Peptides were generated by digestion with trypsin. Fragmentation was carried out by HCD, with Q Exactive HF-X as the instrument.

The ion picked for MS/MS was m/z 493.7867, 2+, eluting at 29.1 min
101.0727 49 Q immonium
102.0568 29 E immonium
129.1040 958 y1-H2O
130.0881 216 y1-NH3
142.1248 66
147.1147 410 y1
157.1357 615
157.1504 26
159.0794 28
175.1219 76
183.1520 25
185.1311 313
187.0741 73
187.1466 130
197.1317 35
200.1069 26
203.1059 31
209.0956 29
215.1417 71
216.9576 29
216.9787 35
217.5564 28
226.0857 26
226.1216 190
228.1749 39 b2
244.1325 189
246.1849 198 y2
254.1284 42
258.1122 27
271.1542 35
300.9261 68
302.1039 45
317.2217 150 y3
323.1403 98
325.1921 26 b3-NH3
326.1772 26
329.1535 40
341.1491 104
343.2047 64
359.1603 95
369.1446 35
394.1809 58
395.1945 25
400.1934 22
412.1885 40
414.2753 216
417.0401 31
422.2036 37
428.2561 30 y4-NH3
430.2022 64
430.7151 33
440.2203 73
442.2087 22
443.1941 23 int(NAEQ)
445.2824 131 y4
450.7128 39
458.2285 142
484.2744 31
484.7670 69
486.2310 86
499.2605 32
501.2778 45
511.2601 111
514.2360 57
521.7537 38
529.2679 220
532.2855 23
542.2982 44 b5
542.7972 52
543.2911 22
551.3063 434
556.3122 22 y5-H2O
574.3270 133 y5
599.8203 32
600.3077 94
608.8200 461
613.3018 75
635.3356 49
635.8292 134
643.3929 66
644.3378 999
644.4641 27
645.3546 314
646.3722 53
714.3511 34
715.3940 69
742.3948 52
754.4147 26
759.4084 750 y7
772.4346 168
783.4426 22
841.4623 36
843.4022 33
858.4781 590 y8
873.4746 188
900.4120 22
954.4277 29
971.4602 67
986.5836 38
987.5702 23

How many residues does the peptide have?
9 amino acid residues.

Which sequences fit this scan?
1. KVNAEQAVK (confidence 90%)